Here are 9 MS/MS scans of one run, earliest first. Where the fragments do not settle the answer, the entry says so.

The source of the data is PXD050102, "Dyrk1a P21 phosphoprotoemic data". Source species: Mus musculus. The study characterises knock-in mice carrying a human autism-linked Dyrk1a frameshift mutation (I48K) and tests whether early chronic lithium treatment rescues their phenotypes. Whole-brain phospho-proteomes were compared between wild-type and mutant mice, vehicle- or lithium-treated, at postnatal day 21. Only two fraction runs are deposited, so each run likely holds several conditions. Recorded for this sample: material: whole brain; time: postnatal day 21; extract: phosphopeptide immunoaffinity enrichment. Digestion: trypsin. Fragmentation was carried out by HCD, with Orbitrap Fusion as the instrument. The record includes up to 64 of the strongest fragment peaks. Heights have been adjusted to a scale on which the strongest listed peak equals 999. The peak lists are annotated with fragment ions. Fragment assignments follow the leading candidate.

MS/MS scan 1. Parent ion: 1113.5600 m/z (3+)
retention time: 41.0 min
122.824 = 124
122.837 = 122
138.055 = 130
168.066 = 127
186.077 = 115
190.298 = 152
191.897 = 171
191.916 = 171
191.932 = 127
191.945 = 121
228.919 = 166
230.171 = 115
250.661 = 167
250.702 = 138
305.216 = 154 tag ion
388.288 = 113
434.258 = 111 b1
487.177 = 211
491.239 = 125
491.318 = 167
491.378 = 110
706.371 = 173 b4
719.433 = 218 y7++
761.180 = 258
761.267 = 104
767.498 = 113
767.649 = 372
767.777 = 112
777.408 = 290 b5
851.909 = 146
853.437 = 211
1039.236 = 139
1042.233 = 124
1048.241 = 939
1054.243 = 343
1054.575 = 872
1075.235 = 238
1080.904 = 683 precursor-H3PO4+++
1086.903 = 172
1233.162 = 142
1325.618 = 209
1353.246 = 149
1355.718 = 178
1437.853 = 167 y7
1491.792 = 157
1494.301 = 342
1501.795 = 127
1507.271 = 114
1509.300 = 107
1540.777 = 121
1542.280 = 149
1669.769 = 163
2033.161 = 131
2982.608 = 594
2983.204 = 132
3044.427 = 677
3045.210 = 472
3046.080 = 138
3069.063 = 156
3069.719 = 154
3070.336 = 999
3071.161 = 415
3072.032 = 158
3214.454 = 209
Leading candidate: (tmtpro)-ENSAAPS(ph)PGRPQSAS(ph)PAK(tmtpro)EEQK(tmtpro)
Reliability: tentative, 40%
Close rivals: (tmtpro)-ENSAAPS(ph)PGRPQS(ph)ASPAK(tmtpro)EEQK(tmtpro) [speculative, 15%]
Positional isomers that this scan does not fully resolve.

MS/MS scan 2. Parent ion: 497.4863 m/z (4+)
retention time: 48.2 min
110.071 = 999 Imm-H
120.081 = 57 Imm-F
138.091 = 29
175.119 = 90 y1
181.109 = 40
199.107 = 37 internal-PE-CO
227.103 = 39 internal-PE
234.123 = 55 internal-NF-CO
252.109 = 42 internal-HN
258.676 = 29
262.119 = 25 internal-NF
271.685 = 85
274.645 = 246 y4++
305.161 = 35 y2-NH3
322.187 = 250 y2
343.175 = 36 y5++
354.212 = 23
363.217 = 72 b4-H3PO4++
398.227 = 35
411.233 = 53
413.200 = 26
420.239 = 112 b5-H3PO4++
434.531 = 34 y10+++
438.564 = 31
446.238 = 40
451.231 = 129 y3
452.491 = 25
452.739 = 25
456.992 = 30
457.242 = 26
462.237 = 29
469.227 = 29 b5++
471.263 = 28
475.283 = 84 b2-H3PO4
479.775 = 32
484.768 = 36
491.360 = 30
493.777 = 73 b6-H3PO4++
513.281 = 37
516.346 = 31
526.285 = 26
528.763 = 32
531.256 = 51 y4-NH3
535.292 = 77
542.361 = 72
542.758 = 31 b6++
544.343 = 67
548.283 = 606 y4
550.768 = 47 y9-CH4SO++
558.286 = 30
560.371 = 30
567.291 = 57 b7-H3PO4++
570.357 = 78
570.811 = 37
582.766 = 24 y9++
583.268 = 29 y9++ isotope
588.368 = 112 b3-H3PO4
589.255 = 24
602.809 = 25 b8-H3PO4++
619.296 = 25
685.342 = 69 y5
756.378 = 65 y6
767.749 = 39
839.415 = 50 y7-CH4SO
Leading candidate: (tmtpro)-T(ph)SIHNFM(ox)AHPEFR
Reliability: tentative, 50%
Close rivals: (tmtpro)-TS(ph)IHNFM(ox)AHPEFR [tentative, 45%]
Positional isomers that this scan does not fully resolve.
Protein's organism: Mus musculus

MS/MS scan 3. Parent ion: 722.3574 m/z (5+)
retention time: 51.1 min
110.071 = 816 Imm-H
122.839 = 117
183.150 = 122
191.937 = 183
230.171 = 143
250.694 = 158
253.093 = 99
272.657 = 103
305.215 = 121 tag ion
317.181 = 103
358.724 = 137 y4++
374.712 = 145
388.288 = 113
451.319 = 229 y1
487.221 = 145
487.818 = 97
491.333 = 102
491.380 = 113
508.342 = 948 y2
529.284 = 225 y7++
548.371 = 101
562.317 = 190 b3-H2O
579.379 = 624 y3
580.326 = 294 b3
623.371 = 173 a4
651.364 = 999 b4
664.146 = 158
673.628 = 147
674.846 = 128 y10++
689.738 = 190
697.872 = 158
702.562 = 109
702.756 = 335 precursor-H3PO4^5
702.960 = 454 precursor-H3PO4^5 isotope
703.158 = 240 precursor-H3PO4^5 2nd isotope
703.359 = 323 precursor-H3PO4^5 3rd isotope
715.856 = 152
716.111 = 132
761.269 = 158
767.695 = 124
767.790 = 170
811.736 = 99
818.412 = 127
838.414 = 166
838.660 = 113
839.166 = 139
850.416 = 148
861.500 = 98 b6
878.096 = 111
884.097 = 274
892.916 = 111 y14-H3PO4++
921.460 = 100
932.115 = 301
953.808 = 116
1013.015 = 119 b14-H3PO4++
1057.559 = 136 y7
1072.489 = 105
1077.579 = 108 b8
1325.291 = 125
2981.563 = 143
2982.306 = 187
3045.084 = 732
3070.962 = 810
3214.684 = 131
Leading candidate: (tmtpro)-STSAPLTDSEK(tmtpro)S(ph)DDHGSFPEDHAGK(tmtpro)
Reliability: fair, 80%
Close rivals: (tmtpro)-STSAPLTDS(ph)EK(tmtpro)SDDHGSFPEDHAGK(tmtpro) [speculative, 15%]
Positional isomers that this scan does not fully resolve.
Protein's organism: Mus musculus

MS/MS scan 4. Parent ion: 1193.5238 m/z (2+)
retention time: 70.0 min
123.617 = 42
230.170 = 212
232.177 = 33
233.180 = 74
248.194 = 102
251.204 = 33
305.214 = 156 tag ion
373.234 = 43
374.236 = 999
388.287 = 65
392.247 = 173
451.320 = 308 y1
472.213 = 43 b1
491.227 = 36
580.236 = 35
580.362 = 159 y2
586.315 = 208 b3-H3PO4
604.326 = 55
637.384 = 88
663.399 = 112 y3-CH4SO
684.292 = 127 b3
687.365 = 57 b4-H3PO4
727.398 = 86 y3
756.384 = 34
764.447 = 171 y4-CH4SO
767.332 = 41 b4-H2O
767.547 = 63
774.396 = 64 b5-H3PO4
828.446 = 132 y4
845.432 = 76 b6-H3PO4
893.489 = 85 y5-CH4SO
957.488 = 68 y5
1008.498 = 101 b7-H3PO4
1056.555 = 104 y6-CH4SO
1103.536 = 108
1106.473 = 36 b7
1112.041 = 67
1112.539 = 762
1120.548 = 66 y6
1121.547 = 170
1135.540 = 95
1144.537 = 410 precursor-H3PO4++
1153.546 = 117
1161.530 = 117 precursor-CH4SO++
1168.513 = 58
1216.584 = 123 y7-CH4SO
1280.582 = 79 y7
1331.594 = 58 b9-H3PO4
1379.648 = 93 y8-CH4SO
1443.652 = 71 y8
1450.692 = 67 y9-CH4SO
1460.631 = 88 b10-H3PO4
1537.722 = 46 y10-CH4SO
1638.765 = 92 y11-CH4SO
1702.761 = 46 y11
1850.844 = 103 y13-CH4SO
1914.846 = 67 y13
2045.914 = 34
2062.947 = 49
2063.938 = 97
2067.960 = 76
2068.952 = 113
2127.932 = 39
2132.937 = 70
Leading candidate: (tmtpro)-S(ph)PDTSAYC(cam)YETM(ox)EK(tmtpro)
Reliability: firm, 99%
PTMs: a TMTpro tag on the N-terminus, phosphorylation on S1, carbamidomethylation on C8, oxidation on M12 and a TMTpro tag on K14 | Precursor mass error: -3.0 ppm | Backbone bonds with an ion: 10 of 13 | Protein's organism: Mus musculus | Residues the ladder does not order: P2-D3, T4-A6

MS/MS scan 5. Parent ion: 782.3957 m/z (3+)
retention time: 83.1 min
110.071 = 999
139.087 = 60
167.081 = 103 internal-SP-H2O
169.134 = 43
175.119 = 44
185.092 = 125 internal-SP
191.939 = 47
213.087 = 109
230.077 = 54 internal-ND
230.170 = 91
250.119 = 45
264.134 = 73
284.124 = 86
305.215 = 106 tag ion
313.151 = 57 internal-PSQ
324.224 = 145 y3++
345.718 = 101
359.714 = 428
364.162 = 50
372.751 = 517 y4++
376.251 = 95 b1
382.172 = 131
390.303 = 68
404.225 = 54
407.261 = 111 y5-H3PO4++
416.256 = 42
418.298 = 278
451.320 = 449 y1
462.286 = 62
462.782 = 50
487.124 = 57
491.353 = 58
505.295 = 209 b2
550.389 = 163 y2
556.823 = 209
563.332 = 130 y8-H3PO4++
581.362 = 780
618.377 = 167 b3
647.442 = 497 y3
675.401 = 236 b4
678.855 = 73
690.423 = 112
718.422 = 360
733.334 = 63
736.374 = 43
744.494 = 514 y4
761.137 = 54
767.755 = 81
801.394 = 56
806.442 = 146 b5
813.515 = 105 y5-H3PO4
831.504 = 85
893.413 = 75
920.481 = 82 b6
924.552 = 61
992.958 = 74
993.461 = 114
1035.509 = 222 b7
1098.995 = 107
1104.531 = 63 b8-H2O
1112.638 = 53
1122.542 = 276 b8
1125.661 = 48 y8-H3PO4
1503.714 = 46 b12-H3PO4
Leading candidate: (tmtpro)-AELGMNDSPSQS(ph)PPVK(tmtpro)
Reliability: good, 95%
PTMs: a TMTpro tag on the N-terminus, phosphorylation on S12 and a TMTpro tag on K16 | Precursor mass error: +0.9 ppm | Backbone bonds with an ion: 12 of 15 | Residues the ladder does not order: P9-S12

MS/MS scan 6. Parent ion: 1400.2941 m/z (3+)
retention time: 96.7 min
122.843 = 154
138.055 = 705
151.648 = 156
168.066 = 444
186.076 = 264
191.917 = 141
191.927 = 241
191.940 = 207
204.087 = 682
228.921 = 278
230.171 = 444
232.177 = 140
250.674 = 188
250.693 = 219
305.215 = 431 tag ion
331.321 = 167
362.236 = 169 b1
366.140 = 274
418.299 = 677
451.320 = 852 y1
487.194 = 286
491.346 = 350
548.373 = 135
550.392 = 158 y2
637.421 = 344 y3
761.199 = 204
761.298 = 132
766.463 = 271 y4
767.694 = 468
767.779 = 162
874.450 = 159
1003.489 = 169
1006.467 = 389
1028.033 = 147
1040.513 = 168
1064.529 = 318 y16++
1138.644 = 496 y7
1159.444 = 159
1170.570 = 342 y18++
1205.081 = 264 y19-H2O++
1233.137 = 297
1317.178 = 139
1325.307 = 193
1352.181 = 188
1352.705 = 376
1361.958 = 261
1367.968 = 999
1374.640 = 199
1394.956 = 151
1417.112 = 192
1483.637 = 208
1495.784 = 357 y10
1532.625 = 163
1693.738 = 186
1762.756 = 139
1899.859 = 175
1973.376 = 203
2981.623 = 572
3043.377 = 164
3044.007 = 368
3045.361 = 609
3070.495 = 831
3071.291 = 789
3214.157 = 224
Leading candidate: (tmtpro)-GPSS(ph)QEDESGGLEDSPDRGAC(cam)STPEMPQFESVK(tmtpro)
Reliability: speculative, 30%
Close rivals: (tmtpro)-GPS(ph)SQEDESGGLEDSPDRGAC(cam)STPEMPQFESVK(tmtpro) [speculative, 30%]; (tmtpro)-GPSSQEDESGGLEDS(ph)PDRGAC(cam)STPEMPQFESVK(tmtpro) [speculative, 25%]
Positional isomers that this scan does not fully resolve.
Protein's organism: Mus musculus

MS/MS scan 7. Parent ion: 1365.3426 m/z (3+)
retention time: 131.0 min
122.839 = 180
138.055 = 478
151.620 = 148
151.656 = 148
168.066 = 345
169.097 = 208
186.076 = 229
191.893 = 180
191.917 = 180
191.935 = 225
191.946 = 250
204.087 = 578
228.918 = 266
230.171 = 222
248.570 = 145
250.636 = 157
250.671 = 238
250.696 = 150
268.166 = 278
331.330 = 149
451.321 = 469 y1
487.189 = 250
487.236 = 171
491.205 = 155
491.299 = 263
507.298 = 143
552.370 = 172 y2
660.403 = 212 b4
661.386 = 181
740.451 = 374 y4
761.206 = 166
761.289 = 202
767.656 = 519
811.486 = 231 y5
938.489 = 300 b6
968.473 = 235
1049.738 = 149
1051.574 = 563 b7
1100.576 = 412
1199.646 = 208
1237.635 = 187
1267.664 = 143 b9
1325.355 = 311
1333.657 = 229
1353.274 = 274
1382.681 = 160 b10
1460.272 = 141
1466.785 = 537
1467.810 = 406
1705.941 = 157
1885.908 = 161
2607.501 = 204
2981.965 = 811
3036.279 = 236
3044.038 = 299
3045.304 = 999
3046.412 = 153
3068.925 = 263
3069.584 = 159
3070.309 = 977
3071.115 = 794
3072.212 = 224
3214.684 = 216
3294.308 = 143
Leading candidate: (tmtpro)-AGNLYDISEDNSLQELDQPAAPVAVSS(ph)NASTTK(tmtpro)
Reliability: tentative, 40%
Close rivals: (tmtpro)-AGNLYDISEDNSLQELDQPAAPVAVS(ph)SNASTTK(tmtpro) [tentative, 40%]; (tmtpro)-AGNLYDISEDNS(ph)LQELDQPAAPVAVSSNASTTK(tmtpro) [speculative, 10%]
Positional isomers that this scan does not fully resolve.
Protein's organism: Mus musculus

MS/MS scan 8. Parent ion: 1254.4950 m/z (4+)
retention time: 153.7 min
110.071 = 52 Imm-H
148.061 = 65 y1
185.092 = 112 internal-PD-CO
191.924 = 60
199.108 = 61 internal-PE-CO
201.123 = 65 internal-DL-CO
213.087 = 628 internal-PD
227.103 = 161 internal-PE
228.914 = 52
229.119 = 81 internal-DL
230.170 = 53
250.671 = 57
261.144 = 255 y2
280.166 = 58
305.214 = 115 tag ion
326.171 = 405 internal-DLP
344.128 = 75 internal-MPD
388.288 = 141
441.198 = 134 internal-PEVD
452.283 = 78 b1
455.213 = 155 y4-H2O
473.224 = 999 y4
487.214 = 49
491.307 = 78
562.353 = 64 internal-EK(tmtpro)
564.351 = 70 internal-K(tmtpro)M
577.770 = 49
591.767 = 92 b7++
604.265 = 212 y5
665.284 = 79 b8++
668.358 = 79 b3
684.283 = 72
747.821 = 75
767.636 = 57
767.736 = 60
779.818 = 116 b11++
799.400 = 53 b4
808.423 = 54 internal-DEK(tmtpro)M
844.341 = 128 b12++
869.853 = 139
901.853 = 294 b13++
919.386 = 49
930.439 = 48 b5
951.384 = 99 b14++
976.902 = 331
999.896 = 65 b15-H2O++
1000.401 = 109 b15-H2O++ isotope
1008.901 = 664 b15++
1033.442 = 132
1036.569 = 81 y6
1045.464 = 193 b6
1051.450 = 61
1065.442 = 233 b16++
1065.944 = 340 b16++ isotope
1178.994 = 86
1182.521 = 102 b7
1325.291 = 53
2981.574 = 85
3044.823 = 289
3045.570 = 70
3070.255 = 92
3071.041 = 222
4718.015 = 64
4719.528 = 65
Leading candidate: (tmtpro)-FSEMMDHM(ox)GGDEDVDLPEVDGADDDS(ph)QDS(ph)DDEK(tmtpro)MPDLE
Reliability: good, 90%
PTMs: a TMTpro tag on the N-terminus, oxidation on M8, phosphorylation on S26, phosphorylation on S29 and a TMTpro tag on K33 | Precursor mass error: +2.3 ppm | Backbone bonds with an ion: 18 of 37 | Protein's organism: Mus musculus | Residues the ladder does not order: S2-E3, G9-D11, P17-E32, P35-D36

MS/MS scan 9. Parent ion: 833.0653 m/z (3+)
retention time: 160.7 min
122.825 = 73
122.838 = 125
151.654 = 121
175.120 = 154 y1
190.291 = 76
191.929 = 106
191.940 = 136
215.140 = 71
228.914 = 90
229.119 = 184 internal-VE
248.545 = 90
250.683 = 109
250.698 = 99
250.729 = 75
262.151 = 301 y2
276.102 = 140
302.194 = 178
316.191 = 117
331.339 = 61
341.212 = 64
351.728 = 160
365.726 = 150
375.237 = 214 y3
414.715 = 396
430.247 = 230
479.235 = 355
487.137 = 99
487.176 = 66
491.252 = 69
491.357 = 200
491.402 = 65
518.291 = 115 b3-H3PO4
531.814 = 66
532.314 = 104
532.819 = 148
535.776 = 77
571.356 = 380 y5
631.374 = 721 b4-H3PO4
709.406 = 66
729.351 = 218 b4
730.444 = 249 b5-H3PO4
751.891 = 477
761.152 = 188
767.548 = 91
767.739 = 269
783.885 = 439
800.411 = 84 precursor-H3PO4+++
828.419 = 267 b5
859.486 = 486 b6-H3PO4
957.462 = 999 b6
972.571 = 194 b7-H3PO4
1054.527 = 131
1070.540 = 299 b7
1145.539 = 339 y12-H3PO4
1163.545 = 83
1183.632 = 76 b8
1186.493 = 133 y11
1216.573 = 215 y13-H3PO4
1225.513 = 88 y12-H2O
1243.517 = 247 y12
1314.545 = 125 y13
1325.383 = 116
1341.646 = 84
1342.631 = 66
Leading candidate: (tmtpro)-SGS(ph)IVELLAGGGSSC(cam)S(ph)PVLSR
Reliability: speculative, 20%
Close rivals: (tmtpro)-S(ph)GSIVELLAGGGSSC(cam)S(ph)PVLSR [speculative, 20%]; (tmtpro)-SGS(ph)IVELLAGGGSS(ph)C(cam)SPVLSR [speculative, 15%]; (tmtpro)-SGS(ph)IVELLAGGGS(ph)SC(cam)SPVLSR [speculative, 15%]
Positional isomers that this scan does not fully resolve.